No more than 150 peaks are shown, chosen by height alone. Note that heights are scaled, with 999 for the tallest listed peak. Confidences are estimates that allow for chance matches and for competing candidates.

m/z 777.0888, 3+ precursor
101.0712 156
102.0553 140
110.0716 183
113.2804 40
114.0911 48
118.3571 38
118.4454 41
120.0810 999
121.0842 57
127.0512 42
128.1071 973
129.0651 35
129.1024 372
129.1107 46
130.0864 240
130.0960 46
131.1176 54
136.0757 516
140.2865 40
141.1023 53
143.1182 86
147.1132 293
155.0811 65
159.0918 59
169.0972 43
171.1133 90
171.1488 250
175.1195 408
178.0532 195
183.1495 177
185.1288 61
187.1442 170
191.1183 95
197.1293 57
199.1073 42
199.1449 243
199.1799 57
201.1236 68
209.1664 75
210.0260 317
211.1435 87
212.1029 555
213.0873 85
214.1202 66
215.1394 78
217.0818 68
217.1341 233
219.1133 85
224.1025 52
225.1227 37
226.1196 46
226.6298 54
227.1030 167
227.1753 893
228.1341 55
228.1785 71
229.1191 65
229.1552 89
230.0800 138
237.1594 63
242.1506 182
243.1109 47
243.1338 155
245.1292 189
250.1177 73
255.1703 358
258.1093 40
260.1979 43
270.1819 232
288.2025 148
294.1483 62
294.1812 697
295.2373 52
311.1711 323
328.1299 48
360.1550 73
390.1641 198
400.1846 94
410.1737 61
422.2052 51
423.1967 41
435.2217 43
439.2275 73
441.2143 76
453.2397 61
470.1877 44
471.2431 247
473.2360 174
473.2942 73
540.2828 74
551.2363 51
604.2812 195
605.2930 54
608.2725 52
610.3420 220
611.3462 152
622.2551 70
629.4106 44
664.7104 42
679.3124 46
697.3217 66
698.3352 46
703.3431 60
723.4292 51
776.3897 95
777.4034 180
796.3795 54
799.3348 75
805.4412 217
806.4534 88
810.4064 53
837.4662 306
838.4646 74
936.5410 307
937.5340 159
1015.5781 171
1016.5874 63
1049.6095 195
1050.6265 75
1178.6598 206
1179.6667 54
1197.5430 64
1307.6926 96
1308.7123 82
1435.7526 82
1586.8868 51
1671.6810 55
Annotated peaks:
175.1195  y1 +R
288.2025  y2 +L
610.3420  y5 +HNA
723.4292  y6 +I
837.4662  y7 +N
936.5410  y8 +V
1049.6095  y9 +I
1178.6598  y10 +E
1307.6926  y11 +E
1435.7526  y12 +Q
255.1703  b2 +[+42.0106]-LV
471.2431  b4 +TD
237.1594  b2-H2O
453.2397  b4-H2O
128.1071  a1
227.1753  a2
311.1711  internal PNV
439.2275  internal PNVQ
101.0712  Imm-Q
102.0553  Imm-E
110.0716  Imm-H
129.1107  a1 isotope
228.1785  a2 isotope
611.3462  y5 isotope
838.4646  y7 isotope
1179.6667  y10 isotope
Peptide: [+42.0106]-LVTDLPNVQEEIVNIHNALR
Est. probability: 99%
Also possible: nothing close
Calculated mass: 2328.2438 Da | Share of listed intensity explained: 33% | Backbone bonds with an ion: 12 of 19 | Source protein: Cysteine-rich secretory protein 1 (CRISP1, P54107) | Location: 33-52 | Taxon: Homo sapiens | Observed mass: 2328.245 Da

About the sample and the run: Species: Homo sapiens. Digestion: trypsin. These are HCD spectra.